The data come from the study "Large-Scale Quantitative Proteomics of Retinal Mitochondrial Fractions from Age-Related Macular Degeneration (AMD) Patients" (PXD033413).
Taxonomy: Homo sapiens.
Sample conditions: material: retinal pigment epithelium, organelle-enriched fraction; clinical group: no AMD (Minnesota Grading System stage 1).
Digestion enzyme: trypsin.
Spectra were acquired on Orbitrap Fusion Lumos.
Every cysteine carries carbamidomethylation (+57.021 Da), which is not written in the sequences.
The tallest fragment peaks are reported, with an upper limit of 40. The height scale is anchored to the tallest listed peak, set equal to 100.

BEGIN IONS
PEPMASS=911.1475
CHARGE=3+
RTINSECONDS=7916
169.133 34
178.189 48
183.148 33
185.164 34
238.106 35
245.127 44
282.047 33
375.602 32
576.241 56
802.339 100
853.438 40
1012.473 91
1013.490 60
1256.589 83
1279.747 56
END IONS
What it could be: {"SSKAVVHGILMGVPVPFPIPEPDGCK": "toss-up"}
Observed mass: 2730.421 Da
Labelled peaks: 802.34 y7+, 1012.47 y9+, 1256.59 y11+, 576.24 y5+, 245.13 internal PF